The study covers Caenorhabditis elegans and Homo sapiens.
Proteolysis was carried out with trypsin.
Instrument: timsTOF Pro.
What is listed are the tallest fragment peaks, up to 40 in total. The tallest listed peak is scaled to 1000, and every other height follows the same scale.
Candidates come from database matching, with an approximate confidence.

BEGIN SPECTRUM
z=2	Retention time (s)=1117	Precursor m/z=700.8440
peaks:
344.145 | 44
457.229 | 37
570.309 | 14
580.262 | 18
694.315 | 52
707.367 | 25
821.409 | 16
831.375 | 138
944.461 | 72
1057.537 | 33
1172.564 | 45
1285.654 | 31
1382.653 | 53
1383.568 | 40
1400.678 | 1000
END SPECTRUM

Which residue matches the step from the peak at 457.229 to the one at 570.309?
It works out to 113.080, which fits leucine or isoleucine (L/I) (residue mass 113.084).

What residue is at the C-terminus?
Lysine, symbol K.

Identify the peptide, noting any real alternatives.
DLDILHNSSQMK [very high, 99%]

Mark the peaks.
344.15 is b3 | 457.23 is b4 | 570.31 is b5 | 694.32 is y6 | 707.37 is b6 | 821.41 is b7 | 831.38 is y7 | 944.46 is y8 | 1057.54 is y9 | 1172.56 is y10 | 1285.65 is y11 | 1400.68 is p

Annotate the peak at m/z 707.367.
Identity of m/z 707.367: b6 - the first 6 residues (DLDILH), charge 1+.

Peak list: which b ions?
b3, b4, b5, b6 and b7.

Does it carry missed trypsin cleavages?
The peptide contains none.